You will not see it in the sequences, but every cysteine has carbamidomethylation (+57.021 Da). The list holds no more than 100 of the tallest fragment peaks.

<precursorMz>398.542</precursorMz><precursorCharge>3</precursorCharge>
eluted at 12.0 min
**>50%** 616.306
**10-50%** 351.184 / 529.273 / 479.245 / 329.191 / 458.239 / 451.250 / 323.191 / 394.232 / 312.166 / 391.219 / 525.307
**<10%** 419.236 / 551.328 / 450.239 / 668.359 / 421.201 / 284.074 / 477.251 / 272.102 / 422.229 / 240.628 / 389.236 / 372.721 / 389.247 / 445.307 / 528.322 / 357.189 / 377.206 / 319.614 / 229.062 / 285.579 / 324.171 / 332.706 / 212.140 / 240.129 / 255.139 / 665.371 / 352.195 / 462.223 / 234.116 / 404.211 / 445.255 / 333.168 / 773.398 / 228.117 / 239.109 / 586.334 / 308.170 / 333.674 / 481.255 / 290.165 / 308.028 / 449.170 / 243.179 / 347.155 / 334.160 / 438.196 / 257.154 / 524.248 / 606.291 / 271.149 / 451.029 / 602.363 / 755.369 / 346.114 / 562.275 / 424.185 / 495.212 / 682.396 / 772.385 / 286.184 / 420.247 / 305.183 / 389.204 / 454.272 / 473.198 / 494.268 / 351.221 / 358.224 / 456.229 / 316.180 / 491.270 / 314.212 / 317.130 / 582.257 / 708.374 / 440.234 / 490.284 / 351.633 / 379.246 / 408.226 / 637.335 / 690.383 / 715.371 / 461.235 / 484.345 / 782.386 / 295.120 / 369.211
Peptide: RGHAGVSAEGPR [0.99]
Modifications: none
Chemical formula: C48H80N20O16
Calculated monoisotopic mass: 1192.6061 Da
Intensity explained: 49%
Backbone bonds with an ion: 7 of 11
Protein match: Zn-dependent protease TldD (CCNA_03522, A0A0H3CDI5)
Observed mass: 1192.604 Da
Order not fixed by the main ion series: R1-H3, G10-R12
Interpreted peaks:
ion	m/z
y6	616.306
b3	351.184
y5	529.273
b5	479.245
y3	329.191
y4	458.239
a5	451.250
a3	323.191
a4	394.232
y3-NH3	312.166
b4	422.229
b7-H2O++	324.171
b5++	240.129
b5-NH3	462.223
b4-H2O	404.211
b3-NH3	334.160
y8-NH3	755.369
y8	772.385
y4-H2O	440.234
y7	715.371
b5-H2O	461.235

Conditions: Taxonomy: Caulobacter vibrioides NA1000. Sample details: strain: NA1000; material: whole cells. Proteolytic enzyme: trypsin. Which instrument? timsTOF Pro.